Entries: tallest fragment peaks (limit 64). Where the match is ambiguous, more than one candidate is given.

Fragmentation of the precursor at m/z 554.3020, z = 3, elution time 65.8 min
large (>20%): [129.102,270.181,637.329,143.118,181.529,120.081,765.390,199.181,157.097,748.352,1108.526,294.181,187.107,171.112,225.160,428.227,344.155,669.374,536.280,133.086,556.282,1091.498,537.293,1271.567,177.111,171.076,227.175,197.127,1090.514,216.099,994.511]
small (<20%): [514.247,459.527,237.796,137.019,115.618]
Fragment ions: 120.08 [imm F], 129.10 [a(2)], 143.12 [internal LG-CO], 157.10 [b(2)], 171.11 [internal LG], 199.18 [internal LL-CO], 216.10 [internal TN], 227.18 [internal LL], 270.18 [b(3)], 294.18 [y(2)], 344.16 [internal QTN], 536.28 [y(4)], 637.33 [y(5)], 765.39 [y(6)], 1090.51 [y(9)-H2O], 1091.50 [y(9)-NH3], 1108.53 [y(9)]
Candidates, best first:
* GVLLGIDDLQTNQFK	0.99
Calculated mass: 1659.8832 Da
Organism: Mus musculus
Observed mass: 1659.884 Da

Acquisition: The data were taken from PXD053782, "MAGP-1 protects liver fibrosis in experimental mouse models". The sample was taken from Mus musculus. Conditions of this sample: material: liver extracellular matrix scaffold; genotype: wild type (Mfap2+/+ littermate); treatment: carbon tetrachloride (CCl4) injection; time: 8 weeks of CCl4; extract: decellularized insoluble matrix, in-solution digest. Proteins were subjected to digestion with trypsin. Instrument = LTQ Orbitrap Elite; fragmentation = HCD.